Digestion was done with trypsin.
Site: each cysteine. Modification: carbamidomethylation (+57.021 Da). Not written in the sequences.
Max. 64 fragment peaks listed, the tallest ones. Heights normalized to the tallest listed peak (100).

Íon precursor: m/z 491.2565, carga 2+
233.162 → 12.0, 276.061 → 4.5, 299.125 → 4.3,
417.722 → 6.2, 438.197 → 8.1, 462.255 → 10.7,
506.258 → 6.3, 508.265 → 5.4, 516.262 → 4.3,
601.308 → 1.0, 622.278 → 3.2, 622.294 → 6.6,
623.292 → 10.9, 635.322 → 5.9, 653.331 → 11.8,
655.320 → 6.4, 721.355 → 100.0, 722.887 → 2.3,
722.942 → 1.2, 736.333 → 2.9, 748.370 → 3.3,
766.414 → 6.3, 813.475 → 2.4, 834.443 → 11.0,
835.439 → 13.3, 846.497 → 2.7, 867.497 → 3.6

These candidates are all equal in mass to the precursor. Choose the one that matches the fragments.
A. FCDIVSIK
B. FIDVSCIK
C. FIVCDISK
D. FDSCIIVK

The peptide is FIVCDISK (C). Count the b and y ions that match: 2 for A, 3 for B, 6 for C and 3 for D.

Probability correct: 0.99
Marked peaks: 721.355 y6, 233.162 a2, 834.443 y7, 462.255 y4, 622.294 y5, 417.722 y7²⁺, 748.370 b6